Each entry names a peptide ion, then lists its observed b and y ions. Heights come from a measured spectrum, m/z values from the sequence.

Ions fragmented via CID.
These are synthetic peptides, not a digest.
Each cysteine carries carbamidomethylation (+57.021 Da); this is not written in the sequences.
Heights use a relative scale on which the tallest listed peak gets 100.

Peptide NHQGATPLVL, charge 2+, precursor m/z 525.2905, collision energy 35
231.170 ... 3% "y2", 252.109 ... 1% "b2", 305.141 ... 1% "b6^2",
344.254 ... 1% "y3", 353.667 ... 1% "b7^2", 380.168 ... 1% "b3",
410.209 ... 8% "b8^2", 437.189 ... 1% "b4", 441.307 ... 11% "y4",
459.743 ... 100% "b9^2", 508.226 ... 4% "b5", 542.355 ... 2% "y5",
609.274 ... 10% "b6", 613.392 ... 1% "y6", 670.413 ... 1% "y7",
706.327 ... 1% "b7", 798.472 ... 1% "y8", 819.411 ... 11% "b8",
918.479 ... 3% "b9", 935.531 ... 1% "y9"

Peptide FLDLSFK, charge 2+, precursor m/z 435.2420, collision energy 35
147.113 ... 1% "y1", 261.160 ... 22% "b2", 294.181 ... 1% "y2",
305.166 ... 1% "y5^2", 361.708 ... 1% "y6^2", 376.187 ... 5% "b3",
381.213 ... 4% "y3", 489.271 ... 1% "b4", 494.297 ... 6% "y4",
576.303 ... 1% "b5", 609.324 ... 100% "y5", 722.408 ... 10% "y6",
723.371 ... 5% "b6"

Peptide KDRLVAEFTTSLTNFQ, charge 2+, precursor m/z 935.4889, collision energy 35
294.145 ... 2% "y2", 400.230 ... 1% "b3", 408.188 ... 1% "y3",
480.269 ... 1% "b8^2", 509.235 ... 2% "y4", 513.314 ... 2% "b4",
581.317 ... 1% "b10^2", 612.383 ... 7% "b5", 622.320 ... 2% "y5",
681.375 ... 2% "b12^2", 683.420 ... 6% "b6", 709.352 ... 4% "y6",
788.920 ... 11% "b14^2", 810.399 ... 4% "y7", 812.462 ... 18% "b7",
862.454 ... 100% "b15^2", 871.441 ... 7% "y15^2", 911.447 ... 6% "y8",
959.531 ... 5% "b8", 1058.515 ... 6% "y9", 1060.579 ... 3% "b9",
1161.626 ... 5% "b10", 1187.558 ... 3% "y10", 1248.658 ... 2% "b11",
1258.595 ... 4% "y11", 1357.663 ... 1% "y12", 1361.742 ... 8% "b12",
1462.790 ... 2% "b13", 1470.747 ... 1% "y13", 1576.833 ... 4% "b14",
1626.849 ... 2% "y14", 1723.901 ... 3% "b15", 1741.875 ... 1% "y15"

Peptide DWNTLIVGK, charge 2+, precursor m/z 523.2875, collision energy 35
147.113 ... 1% "y1", 204.134 ... 22% "y2", 302.114 ... 44% "b2",
303.203 ... 34% "y3", 416.156 ... 26% "b3", 416.287 ... 26% "y4",
465.774 ... 3% "y8^2", 517.204 ... 5% "b4", 529.371 ... 9% "y5",
630.288 ... 34% "b5", 630.419 ... 34% "y6", 743.372 ... 18% "b6",
744.461 ... 100% "y7", 842.441 ... 23% "b7", 899.462 ... 2% "b8",
930.541 ... 1% "y8"

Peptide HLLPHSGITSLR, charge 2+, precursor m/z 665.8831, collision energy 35
251.150 ... 21% "b2", 288.203 ... 1% "y2", 343.193 ... 1% "b6^2",
364.234 ... 13% "b3", 367.214 ... 1% "y7^2", 375.235 ... 1% "y3",
428.245 ... 1% "b8^2", 435.743 ... 6% "y8^2", 461.287 ... 2% "b4",
476.283 ... 1% "y4", 484.270 ... 8% "y9^2", 522.285 ... 1% "b10^2",
540.812 ... 6% "y10^2", 589.367 ... 1% "y5", 597.354 ... 8% "y11^2",
598.346 ... 3% "b5", 646.388 ... 4% "y6", 685.378 ... 1% "b6",
733.420 ... 3% "y7", 742.399 ... 1% "b7", 855.484 ... 1% "b8",
870.479 ... 4% "y8", 956.531 ... 1% "b9", 967.532 ... 100% "y9",
1043.563 ... 1% "b10", 1080.616 ... 35% "y10", 1156.647 ... 3% "b11",
1193.700 ... 4% "y11"

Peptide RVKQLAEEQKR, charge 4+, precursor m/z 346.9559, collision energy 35
101.743 ... 2% "y2^3", 128.762 ... 30% "b3^3", 144.429 ... 1% "y3^3",
152.111 ... 1% "y2^2", 171.448 ... 1% "b4^3", 175.119 ... 22% "y1",
192.640 ... 5% "b3^2", 209.143 ... 2% "b5^3", 216.140 ... 37% "y3^2",
230.457 ... 1% "y5^3", 232.822 ... 1% "b6^3", 256.177 ... 55% "b2",
280.661 ... 14% "y4^2", 291.831 ... 4% "y7^3", 303.214 ... 34% "y2",
313.211 ... 15% "b5^2", 334.517 ... 39% "y8^3", 348.729 ... 1% "b6^2",
361.537 ... 1% "b9^3", 377.216 ... 8% "y9^3", 380.701 ... 89% "y6^2",
384.272 ... 97% "b3", 404.235 ... 16% "b10^3", 410.238 ... 11% "y10^3",
413.251 ... 23% "b7^2", 431.272 ... 10% "y3", 437.243 ... 100% "y7^2",
477.772 ... 36% "b8^2", 501.272 ... 15% "y8^2", 512.330 ... 7% "b4",
541.801 ... 2% "b9^2", 560.315 ... 8% "y4", 565.320 ... 2% "y9^2",
605.849 ... 1% "b10^2", 614.854 ... 5% "y10^2", 625.414 ... 2% "b5",
689.358 ... 5% "y5", 696.452 ... 1% "b6", 760.395 ... 2% "y6",
873.479 ... 1% "y7"

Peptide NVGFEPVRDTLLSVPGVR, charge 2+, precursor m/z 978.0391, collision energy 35
271.140 ... 1% "b3", 274.187 ... 1% "y2", 331.209 ... 1% "y3",
418.208 ... 1% "b4", 428.262 ... 25% "y4", 471.293 ... 1% "y9^2",
527.330 ... 7% "y5", 547.251 ... 4% "b5", 558.278 ... 2% "b10^2",
606.857 ... 3% "y11^2", 614.362 ... 18% "y6", 644.304 ... 2% "b6",
656.391 ... 3% "y12^2", 671.362 ... 1% "b12^2", 704.917 ... 100% "y13^2",
714.878 ... 3% "b13^2", 727.446 ... 16% "y7", 743.372 ... 3% "b7",
764.412 ... 1% "b14^2", 769.438 ... 7% "y14^2", 840.530 ... 14% "y8",
841.449 ... 5% "b16^2", 842.973 ... 12% "y15^2", 871.483 ... 22% "y16^2",
890.983 ... 3% "b17^2", 899.473 ... 15% "b8", 921.018 ... 20% "y17^2",
941.578 ... 88% "y9", 1014.500 ... 62% "b9", 1056.605 ... 28% "y10",
1115.548 ... 6% "b10", 1212.706 ... 3% "y11", 1228.632 ... 7% "b11",
1311.774 ... 3% "y12", 1341.716 ... 10% "b12", 1408.827 ... 2% "y13",
1428.748 ... 13% "b13", 1527.817 ... 55% "b14", 1537.870 ... 1% "y14",
1624.869 ... 2% "b15", 1681.891 ... 4% "b16", 1684.938 ... 1% "y15",
1780.959 ... 21% "b17"